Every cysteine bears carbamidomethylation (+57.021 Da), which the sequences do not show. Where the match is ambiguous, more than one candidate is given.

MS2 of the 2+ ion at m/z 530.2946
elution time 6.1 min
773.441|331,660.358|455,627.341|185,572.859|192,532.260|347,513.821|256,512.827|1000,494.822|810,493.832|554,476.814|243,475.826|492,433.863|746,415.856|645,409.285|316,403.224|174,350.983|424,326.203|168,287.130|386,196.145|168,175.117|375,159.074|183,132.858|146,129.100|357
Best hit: TGQIKEVER (0.99)
PTMs: none; Formula: C44H78N14O16; Theoretical neutral mass: 1058.5720 Da; Precursor error: +2.5 ppm; Matched intensity: 25%; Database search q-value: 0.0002
Annotation:
m/z 175.117: y1+
m/z 403.224: y3+
m/z 532.260: y4+
m/z 660.358: y5+
m/z 773.441: y6+
m/z 159.074: b2+
m/z 287.130: b3+

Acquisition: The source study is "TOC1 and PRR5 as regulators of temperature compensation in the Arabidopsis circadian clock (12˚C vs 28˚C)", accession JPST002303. The biological source of the sample is Arabidopsis thaliana. The protein sample was treated with trypsin for digestion. Tandem mass spectra were obtained on Orbitrap Exploris 480 by means of HCD fragmentation.